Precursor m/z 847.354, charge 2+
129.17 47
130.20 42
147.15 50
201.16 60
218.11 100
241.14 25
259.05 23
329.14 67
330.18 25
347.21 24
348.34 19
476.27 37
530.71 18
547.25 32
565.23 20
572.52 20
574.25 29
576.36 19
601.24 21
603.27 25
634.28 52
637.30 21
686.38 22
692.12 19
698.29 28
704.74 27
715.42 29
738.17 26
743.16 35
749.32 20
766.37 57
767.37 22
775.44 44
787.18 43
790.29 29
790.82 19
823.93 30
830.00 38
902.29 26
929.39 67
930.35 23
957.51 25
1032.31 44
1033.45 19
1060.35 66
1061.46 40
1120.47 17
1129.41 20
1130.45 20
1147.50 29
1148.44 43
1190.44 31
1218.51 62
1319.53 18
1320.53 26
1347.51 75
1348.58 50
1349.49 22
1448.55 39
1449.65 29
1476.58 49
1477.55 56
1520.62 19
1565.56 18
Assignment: DTDRDYYMSAEEAK - high
Modifications: none; Calculated monoisotopic mass: 1692.6937 Da; Share of listed intensity explained: 51%; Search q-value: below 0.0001; Organism: Trichodesmium erythraeum; Observed mass: 1692.693 Da; Order not shown by the fragments: D1-T2, D3-D5
Peak labels: y1-H2O 129.17, y1 147.15, y2-NH3 201.16, y2 218.11, y3 347.21, y4 476.27, b8^2 530.71, y5 547.25, b9^2 574.25, b5 603.27, y6 634.28, b6-NH3 749.32, b6 766.37, b6 M+1 767.37, b7 929.39, b7 M+1 930.35, b8 1060.35, b8 M+1 1061.46, b9-H2O 1129.41, b9 1147.50, b10 1218.51, a11 1319.53, b11 1347.51, b11 M+1 1348.58, b12 1476.58, y12 1477.55

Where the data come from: The biological source of the sample is Trichodesmium erythraeum IMS101. Sample details: strain: IMS101. For digestion, trypsin was used. Instrument | Orbitrap Fusion. The fragment scans are low resolution (about ±0.5 m/z).